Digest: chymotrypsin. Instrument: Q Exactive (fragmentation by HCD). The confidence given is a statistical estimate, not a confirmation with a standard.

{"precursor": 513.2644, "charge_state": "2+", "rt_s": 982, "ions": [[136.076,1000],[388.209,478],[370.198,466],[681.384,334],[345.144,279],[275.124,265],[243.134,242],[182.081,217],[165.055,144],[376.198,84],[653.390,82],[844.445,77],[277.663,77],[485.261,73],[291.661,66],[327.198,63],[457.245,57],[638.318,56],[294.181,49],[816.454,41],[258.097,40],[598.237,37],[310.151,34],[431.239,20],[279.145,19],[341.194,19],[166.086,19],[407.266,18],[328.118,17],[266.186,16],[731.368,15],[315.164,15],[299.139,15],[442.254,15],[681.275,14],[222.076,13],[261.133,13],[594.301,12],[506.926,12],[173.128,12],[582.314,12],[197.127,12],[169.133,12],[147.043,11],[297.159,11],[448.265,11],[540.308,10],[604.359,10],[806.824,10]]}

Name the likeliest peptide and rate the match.
HHLPPVYY [0.99]

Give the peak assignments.
imm(Y)	136.08
b3	388.21
b3-H2O	370.20
b6	681.38
y2	345.14
b2	275.12
b4^2	243.13
y1	182.08
a6	653.39
b7	844.45
b4	485.26
b5^2	291.66
int(PPVY)	457.25
y5	638.32
int(PPV)	294.18
a7	816.45
b6^2	341.19
int(LPPV)	407.27
b5	582.31
int(PV)	197.13
int(PV-CO)	169.13

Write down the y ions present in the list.
y1, y2 and y5.

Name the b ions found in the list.
b2, b3, b4, b5, b6 and b7.